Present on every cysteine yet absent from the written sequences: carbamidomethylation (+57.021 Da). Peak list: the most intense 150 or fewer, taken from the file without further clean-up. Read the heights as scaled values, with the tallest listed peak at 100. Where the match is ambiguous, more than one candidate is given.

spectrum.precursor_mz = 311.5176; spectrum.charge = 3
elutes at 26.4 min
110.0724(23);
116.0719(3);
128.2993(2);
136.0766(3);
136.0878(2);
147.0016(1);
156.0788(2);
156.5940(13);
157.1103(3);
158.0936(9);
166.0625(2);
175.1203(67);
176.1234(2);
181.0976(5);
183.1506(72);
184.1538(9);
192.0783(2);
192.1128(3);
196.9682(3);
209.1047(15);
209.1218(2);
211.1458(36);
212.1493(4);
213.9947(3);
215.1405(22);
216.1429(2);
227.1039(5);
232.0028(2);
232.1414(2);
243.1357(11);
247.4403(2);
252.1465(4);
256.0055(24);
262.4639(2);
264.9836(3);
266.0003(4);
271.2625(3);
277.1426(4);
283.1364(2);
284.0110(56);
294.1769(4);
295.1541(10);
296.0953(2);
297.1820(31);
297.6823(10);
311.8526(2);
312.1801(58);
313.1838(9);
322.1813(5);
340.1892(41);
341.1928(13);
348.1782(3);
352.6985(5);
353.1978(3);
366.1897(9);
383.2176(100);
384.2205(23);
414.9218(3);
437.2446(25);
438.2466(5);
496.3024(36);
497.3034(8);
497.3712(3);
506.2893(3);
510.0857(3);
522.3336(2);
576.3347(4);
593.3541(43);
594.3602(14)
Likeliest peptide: PLQ(+0.98)PLAHR (firm, 99%)
PTMs: deamidation on Q3; Monoisotopic mass: 931.5240 Da; Intensity explained: 74%; Protein: Carbonic anhydrase-related protein 11 (CA11, O75493); Protein's organism: Homo sapiens; Residues whose order the peaks leave open: P1-L2
Labelled peaks:
mz,ion
175.1203,y1
156.5940,y2++
383.2176,y3
192.1128,y3++
496.3024,y4
593.3541,y5
297.1820,y5++
211.1458,b2
340.1892,b3
437.2446,b4
157.1103,y1-H2O
158.0936,y1-NH3
295.1541,y2-NH3
366.1897,y3-NH3
576.3347,y5-NH3
322.1813,b3-H2O
183.1506,a2
209.1047,int AH
215.1405,int LQ(+0.98)-CO
227.1039,int Q(+0.98)P
243.1357,int LQ(+0.98)
110.0724,immonium H
176.1234,y1 iso1
184.1538,a2 iso1
212.1493,b2 iso1
216.1429,int LQ(+0.98)-CO iso1
297.6823,y5++ iso1
341.1928,b3 iso1
384.2205,y3 iso1
438.2466,b4 iso1
497.3034,y4 iso1
594.3602,y5 iso1

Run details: Organism of origin: Homo sapiens. Digestion enzyme: trypsin. The fragments were produced by HCD.